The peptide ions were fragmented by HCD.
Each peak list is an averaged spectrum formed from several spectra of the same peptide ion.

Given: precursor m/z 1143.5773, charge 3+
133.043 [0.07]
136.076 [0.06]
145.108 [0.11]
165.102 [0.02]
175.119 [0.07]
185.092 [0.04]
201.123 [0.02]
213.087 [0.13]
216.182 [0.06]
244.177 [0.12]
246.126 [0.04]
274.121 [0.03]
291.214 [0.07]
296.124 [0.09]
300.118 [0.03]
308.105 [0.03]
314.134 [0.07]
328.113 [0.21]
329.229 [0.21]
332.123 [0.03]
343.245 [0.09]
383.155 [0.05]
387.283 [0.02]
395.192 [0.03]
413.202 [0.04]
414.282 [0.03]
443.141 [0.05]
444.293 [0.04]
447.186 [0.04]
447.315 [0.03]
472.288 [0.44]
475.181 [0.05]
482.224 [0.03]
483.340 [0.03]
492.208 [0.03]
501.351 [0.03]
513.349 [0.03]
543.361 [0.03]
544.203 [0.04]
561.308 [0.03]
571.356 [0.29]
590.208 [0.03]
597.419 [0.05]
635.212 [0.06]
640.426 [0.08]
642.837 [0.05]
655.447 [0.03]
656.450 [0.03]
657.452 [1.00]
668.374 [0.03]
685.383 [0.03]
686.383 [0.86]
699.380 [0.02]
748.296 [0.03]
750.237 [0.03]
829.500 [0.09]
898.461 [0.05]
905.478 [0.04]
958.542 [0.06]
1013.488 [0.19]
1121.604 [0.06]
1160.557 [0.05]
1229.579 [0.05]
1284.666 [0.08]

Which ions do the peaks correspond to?
y1 +R (175.12); y2 +K[iTRAQ4plex] (447.32); y4 +PI (657.45); y4++ (329.23); y6 +GD (829.50); y7 +E (958.54); y8 +Y (1121.60); y8++ (561.31); y9 +Y (1284.67); y9++ (642.84); y10++ +I (699.38); y14++ (905.48); b1 +[iTRAQ4plex]-V (244.18); b2 +V (343.25); b3 +E (472.29); b4 +V (571.36); b5 +D (686.38); b7 +PD (898.46); b8 +D (1013.49); b9 +F (1160.56); y4-NH3 (640.43); b5-H2O (668.37); a1 (216.18); a3 (444.29); a4 (543.36); int SP (185.09); int TV (201.12); int DP (213.09); int C[Carbamidomethyl]I-CO (246.13); int C[Carbamidomethyl]I (274.12); int PDT-H2O (296.12); int SPD (300.12); int FC[Carbamidomethyl] (308.11); int PDT (314.13); int DPD (328.11); int PDTV (413.20); int DPDD (443.14); int PDDF (475.18); int PIK[iTRAQ4plex] (483.34); int PDDFC[Carbamidomethyl] (635.21); int PDDFC[Carbamidomethyl]I (748.30); imm(C(cam)) (133.04); imm(Y) (136.08); cleaved tag (145.11)

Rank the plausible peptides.
[iTRAQ4plex]-VVEVDPDDFC[Carbamidomethyl]IVSPDTVIYYEGDPIK[iTRAQ4plex]R [high, 99%]

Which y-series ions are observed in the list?
y1, y2, y4, y6, y7, y8, y9, y10 and y14.

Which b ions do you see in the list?
b1, b2, b3, b4, b5, b7, b8 and b9.

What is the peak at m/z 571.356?
The peak at m/z 571.356 is b4: the first 4 residues (VVEV), charge 1+.